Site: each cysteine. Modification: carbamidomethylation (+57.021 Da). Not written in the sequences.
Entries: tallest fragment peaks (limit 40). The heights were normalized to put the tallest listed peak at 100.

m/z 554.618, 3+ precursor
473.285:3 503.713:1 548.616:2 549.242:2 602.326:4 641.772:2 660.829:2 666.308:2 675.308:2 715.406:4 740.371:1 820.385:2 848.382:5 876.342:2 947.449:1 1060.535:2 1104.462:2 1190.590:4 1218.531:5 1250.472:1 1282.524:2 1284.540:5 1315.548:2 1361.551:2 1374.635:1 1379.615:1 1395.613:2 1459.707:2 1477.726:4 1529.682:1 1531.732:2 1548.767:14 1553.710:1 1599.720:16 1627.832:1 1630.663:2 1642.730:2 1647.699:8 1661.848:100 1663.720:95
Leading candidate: LAGTQPLEVLEAVQR with a calcium ion in place of two protons (+37.947 Da) (unlocalised) (uncertain, 40%); else another sequence or form (uncertain, 60%)
Precursor neutral mass: 1660.832 Da
Identified fragments: 473.285 (y4), 548.616 (parent-H2O^3), 602.326 (y5), 715.406 (y6), 820.385 (a8), 848.382 (b8), 947.449 (b9), 1060.535 (b10), 1459.707 (y13-H2O), 1477.726 (y13), 1531.732 (y14-NH3), 1548.767 (y14), 1661.848 (parent)

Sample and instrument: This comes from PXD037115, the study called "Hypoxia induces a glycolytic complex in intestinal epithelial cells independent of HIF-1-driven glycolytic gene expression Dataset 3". Source species: Homo sapiens. Recorded for this sample: strain: Caco-2; material: cells. The digest was prepared with trypsin. Instrument for these spectra: Q Exactive. Charge deconvolution was applied to those fragments whose charge was readable.